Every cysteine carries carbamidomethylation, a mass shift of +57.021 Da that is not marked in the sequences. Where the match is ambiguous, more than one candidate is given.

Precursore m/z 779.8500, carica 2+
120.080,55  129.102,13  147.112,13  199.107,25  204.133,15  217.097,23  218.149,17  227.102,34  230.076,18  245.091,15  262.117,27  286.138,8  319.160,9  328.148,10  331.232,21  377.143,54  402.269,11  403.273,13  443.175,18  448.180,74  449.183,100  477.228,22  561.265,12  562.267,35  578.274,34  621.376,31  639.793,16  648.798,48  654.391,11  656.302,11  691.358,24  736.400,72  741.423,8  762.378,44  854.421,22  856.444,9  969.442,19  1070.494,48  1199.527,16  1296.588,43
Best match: FNPETDYLTGTDGK picked at isotope +1 (90%)
Mods: none
Molecular formula: C68H100N16O26
Calculated monoisotopic mass: 1556.6995 Da
Intensity explained: 43%
Species: Homo sapiens
Assigned peaks: 147.112 (y1); 204.133 (y2); 319.160 (y3); 477.228 (y5); 578.274 (y6); 691.358 (y7); 854.421 (y8); 969.442 (y9); 1070.494 (y10); 1199.527 (y11); 1296.588 (y12); 648.798 (y12 2+); 262.117 (b2); 129.102 (y1-H2O); 639.793 (y12-H2O 2+); 245.091 (b2-NH3); 328.148 (int. PET); 443.175 (int. PETD); 120.080 (immonium F)

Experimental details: The sample derives from Homo sapiens. Recorded for this sample: run type: fraction series; strain: HEK293; material: cells; dose: 1 mg peptide; fraction: 01. The protease used was trypsin. Ions fragmented via HCD.